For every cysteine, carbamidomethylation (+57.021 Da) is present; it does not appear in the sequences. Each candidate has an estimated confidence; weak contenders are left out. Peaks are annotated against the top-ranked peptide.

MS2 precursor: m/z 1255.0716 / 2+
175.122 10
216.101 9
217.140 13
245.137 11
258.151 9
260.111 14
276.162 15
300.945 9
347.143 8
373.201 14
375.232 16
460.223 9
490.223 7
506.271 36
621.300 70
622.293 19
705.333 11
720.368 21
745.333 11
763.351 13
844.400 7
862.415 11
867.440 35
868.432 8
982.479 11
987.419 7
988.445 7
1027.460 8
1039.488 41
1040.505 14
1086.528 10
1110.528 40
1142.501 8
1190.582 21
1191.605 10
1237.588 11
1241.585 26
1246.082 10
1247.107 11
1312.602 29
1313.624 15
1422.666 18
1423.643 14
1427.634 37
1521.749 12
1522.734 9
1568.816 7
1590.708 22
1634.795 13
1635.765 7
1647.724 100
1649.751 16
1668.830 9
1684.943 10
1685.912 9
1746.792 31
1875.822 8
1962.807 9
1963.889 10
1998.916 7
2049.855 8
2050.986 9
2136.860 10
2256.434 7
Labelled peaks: 1647.724 = y15+; 621.300 = y5+; 1039.488 = y9+; 1110.528 = y10+; 1427.634 = y13+; 506.271 = y4+; 867.440 = y7+; 1746.792 = y16+; 1312.602 = y12+; 1241.585 = y11+; 1590.708 = y14+; 720.368 = y6+; 375.232 = y3+; 276.162 = y2+; 260.111 = int MQ; 373.201 = b3+; 763.351 = b7+; 217.140 = a2+; 245.137 = b2+; 862.415 = b8+; 982.479 = y8+; 745.333 = b7-H2O+; 1246.082 = precursor-H2O++; 258.151 = y2-H2O+; 216.101 = int QS; 460.223 = b4+; 1875.822 = y17+; 347.143 = int MQS; 844.400 = b8-H2O+
Rank 1: IMQSSSEVGYDAMAGDFVN(+0.98)MVEK
How sure: confident
Modified residues: deamidation on N19
Precursor mass error: +17.0 ppm
Backbone bonds with an ion: 19 of 22
Protein: 60 kDa heat shock protein, mitochondrial (HSPD1, P10809)
Residues: 494-516
Species: Homo sapiens
Stretches of unproven order: I1-M2, E22-K23

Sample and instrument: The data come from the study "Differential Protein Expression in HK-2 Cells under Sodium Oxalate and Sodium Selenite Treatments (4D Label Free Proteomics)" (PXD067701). Sample source (organism): Homo sapiens. The sample: strain: HK-2; material: cells. The peptides result from digestion with trypsin. Peptides were fragmented with HCD and the spectra were recorded on Q Exactive.